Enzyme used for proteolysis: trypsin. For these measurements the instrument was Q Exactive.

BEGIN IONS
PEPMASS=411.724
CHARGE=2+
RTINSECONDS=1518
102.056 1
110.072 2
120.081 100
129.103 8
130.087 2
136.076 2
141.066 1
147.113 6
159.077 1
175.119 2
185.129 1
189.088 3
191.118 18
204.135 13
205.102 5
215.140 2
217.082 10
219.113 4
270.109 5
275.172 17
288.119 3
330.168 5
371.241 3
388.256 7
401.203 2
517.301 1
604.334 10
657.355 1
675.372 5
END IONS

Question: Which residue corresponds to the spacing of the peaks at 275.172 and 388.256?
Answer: The difference is 113.084, which corresponds to leucine or isoleucine (L/I), residue mass 113.084.

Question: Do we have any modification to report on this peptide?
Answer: None.

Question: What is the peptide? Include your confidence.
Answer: FASEIAGK
How sure: almost certain, 99%
Also possible: none

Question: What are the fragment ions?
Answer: 147.113 is y1 | 204.135 is y2 | 275.172 is y3 | 388.256 is y4 | 517.301 is y5 | 604.334 is y6 | 675.372 is y7 | 219.113 is b2 | 129.103 is y1-H2O | 130.087 is y1-NH3 | 657.355 is y7-H2O | 191.118 is a2 | 141.066 is internal AS-H2O | 159.077 is internal AS | 185.129 is internal IA | 189.088 is internal SE-CO | 217.082 is internal SE | 270.109 is internal ASE-H2O | 288.119 is internal ASE | 330.168 is internal SEI | 401.203 is internal ASEI | 102.056 is imm(E) | 120.081 is imm(F)

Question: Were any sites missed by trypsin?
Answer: Missed sites: 0.

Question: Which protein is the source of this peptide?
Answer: Glycine/betaine/sarcosine/D-proline reductase family selenoprotein B (HMPREF9195_00486, A0AA87TFR0, Treponema medium), residues 324 to 331.

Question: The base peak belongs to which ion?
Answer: The annotation at m/z 120.081 is imm(F), which stands for the immonium ion of phenylalanine.

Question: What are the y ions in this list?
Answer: y1, y2, y3, y4, y5, y6 and y7.